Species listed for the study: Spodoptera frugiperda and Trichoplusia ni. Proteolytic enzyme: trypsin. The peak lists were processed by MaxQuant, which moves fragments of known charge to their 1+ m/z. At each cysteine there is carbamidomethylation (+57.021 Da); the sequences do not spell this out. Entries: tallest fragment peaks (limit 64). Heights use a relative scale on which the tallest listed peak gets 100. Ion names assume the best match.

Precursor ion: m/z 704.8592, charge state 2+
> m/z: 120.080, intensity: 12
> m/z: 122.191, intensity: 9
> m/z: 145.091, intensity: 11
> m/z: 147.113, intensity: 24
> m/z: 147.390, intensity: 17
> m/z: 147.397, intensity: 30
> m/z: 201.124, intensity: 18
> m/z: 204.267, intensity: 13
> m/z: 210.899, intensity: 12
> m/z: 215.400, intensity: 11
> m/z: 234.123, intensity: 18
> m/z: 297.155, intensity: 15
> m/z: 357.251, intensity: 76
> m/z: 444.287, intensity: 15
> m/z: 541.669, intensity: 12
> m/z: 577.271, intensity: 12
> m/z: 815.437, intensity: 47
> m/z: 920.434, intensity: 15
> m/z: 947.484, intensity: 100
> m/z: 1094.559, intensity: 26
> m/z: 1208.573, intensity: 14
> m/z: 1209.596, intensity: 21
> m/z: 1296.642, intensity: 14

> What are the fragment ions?
y1 +K (147.113) | y3 +PI (357.251) | y4 +S (444.287) | y8 (947.484) | y9 +F (1094.559) | y10 +N (1208.573) | b2 +LS (201.124) | b5 +NFD (577.271) | y7-NH3 (815.437) | b3-H2O (297.155) | Imm-F (120.080)

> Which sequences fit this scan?
LSNFDQPYSPIK
Confidence: near certain, 99%

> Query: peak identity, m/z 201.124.
Identity of m/z 201.124: b2 - the first 2 residues (LS), charge 1+.